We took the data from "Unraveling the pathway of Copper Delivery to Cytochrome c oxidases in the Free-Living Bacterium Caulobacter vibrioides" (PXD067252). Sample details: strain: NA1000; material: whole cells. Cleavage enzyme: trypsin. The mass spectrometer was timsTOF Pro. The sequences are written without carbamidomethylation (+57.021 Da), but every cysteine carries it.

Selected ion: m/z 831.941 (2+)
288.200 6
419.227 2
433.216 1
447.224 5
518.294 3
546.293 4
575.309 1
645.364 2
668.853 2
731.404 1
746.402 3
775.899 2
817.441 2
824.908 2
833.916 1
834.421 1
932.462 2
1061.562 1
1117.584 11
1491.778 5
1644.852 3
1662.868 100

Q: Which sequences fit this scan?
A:
1. LGFEVGKDATLEDLR	high

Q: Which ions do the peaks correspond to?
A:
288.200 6 y2
419.227 2 a4
433.216 1 unassigned
447.224 5 b4
518.294 3 a5
546.293 4 b5
575.309 1 unassigned
645.364 2 y5
668.853 2 unassigned
731.404 1 b7
746.402 3 y6
775.899 2 unassigned
817.441 2 y7
824.908 2 unassigned
833.916 1 unassigned
834.421 1 unassigned
932.462 2 y8
1061.562 1 unassigned
1117.584 11 y10
1491.778 5 unassigned
1644.852 3 unassigned
1662.868 100 parent

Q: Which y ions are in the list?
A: y2, y5, y6, y7, y8 and y10.

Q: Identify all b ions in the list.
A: b4, b5 and b7.

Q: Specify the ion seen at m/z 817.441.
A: m/z 817.441 is y7: the last 7 residues (ATLEDLR), charge 1+.

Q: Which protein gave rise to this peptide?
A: Glutamate synthase (NADPH) small chain GltD (gltD, A0A0H3CCY2), residues 216 to 230.